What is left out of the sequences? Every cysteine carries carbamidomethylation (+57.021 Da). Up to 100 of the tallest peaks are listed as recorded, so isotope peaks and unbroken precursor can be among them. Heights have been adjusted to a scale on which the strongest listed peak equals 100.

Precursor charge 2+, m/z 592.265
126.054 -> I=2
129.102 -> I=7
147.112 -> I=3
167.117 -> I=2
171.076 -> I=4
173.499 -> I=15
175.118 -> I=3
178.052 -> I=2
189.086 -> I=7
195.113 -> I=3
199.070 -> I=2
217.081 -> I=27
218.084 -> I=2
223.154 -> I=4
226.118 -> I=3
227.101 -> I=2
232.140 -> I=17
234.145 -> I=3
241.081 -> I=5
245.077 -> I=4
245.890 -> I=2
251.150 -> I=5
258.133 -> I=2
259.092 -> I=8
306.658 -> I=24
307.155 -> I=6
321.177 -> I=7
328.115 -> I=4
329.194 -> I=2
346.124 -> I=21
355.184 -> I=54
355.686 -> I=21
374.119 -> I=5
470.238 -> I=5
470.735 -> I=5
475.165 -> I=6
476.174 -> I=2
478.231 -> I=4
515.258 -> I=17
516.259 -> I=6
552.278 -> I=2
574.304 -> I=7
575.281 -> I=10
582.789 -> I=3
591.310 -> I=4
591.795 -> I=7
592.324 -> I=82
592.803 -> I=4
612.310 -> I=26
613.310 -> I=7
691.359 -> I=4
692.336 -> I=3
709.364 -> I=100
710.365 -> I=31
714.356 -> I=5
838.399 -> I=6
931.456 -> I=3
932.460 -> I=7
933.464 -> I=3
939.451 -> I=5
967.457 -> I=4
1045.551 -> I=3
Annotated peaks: 175.12 -> y1 | 232.14 -> y2 | 515.26 -> y5 | 258.13 -> y5^2 | 612.31 -> y6 | 306.66 -> y6^2 | 709.36 -> y7 | 355.18 -> y7^2 | 838.40 -> y8 | 967.46 -> y9 | 217.08 -> b2 | 346.12 -> b3 | 475.17 -> b4 | 691.36 -> y7-18 | 692.34 -> y7-17 | 199.07 -> b2-18 | 328.12 -> b3-18 | 189.09 -> a2 | 167.12 -> int. PP-28 | 195.11 -> int. PP | 227.10 -> int. EP | 241.08 -> int. EE-18 | 245.08 -> int. DE | 259.09 -> int. EE | 374.12 -> int. DEE | 478.23 -> int. PPPAD | 218.08 -> b2 iso1 | 355.69 -> y7^2 iso1 | 516.26 -> y5 iso1 | 613.31 -> y6 iso1 | 710.37 -> y7 iso1
Candidate peptides:
1) TDEEPPPADGR [high, 99%]
Modifications: none; Matched intensity: 66%; Bonds covered: 7 of 10; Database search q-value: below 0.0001; From protein: Uncharacterized protein KIAA1143 homolog (Q8K039); Protein positions: 84-94; Species: Mus musculus; Order taken from the database: T1-D2, P7-D9

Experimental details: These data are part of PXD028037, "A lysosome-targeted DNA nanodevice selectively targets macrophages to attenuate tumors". The material is from Mus musculus. Proteolysis: trypsin. Fragmentation: HCD; instrument: Orbitrap Fusion Lumos.